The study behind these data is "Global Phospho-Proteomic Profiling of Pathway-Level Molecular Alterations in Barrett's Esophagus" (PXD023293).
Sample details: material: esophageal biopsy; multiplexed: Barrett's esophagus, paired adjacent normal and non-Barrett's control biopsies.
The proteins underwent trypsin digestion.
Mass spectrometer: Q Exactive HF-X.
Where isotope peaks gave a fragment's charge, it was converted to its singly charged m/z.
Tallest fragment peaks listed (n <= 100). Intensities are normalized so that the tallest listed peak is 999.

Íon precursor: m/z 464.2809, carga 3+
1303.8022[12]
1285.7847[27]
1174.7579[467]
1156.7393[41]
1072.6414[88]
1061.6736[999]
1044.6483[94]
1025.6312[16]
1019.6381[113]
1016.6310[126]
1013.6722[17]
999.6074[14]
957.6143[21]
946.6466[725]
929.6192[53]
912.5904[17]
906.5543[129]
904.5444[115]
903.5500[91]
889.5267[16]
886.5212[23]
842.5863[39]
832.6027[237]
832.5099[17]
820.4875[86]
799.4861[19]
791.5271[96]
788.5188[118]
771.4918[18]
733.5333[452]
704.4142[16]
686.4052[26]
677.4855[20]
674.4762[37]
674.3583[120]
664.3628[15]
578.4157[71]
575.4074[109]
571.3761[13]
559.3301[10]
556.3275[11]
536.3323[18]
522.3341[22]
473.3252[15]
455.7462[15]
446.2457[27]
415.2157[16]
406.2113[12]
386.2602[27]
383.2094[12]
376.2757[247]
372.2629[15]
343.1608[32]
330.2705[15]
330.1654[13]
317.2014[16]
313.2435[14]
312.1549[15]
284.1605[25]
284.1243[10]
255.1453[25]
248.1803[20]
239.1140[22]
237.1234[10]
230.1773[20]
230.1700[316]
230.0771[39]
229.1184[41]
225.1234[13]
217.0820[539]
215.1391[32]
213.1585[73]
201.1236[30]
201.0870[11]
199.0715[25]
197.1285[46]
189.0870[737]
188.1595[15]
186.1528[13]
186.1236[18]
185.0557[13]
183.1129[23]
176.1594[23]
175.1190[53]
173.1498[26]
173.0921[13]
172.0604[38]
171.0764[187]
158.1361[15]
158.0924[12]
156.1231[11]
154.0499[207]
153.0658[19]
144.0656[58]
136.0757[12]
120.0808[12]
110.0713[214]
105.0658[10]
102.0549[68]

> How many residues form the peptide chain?
8 amino acid residues.

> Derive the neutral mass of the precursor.
By the relation M = (m/z − 1.00728) × 3, M is 1389.821 Da.

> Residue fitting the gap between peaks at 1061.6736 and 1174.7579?
Gap of 113.0843 observed, consistent with residue mass 113.0841 for leucine or isoleucine (L/I).

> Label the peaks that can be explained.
{"376.2757": "y1", "733.5333": "y2", "832.6027": "y3", "946.6466": "y4", "1061.6736": "y5", "1174.7579": "y6", "1303.8022": "y7", "217.0820": "b2", "330.1654": "b3", "929.6192": "y4-NH3", "1044.6483": "y5-NH3", "522.3341": "y5-H2O++", "1156.7393": "y6-H2O", "1285.7847": "y7-H2O", "199.0715": "b2-H2O", "312.1549": "b3-H2O", "189.0870": "a2", "201.1236": "int. ID-CO", "229.1184": "int. ID", "230.0771": "int. DN", "343.1608": "int. IDN", "571.3761": "int. NVK[TMT6plex]", "686.4052": "int. DNVK[TMT6plex]", "102.0549": "imm(E)", "230.1700": "whole tag"}

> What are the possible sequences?
SEIDNVK[TMT6plex]K[TMT6plex]
Conf.: 0.99

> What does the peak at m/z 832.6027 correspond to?
mz=832.6027; ion=y3; description=the last 3 residues (VKK), charge 1+

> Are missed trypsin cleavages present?
It contains 1, located after K7.

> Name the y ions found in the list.
y1, y2, y3, y4, y5, y6 and y7.

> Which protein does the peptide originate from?
Keratin, type II cytoskeletal 1 (KRT1, P04264), residues 410 to 417.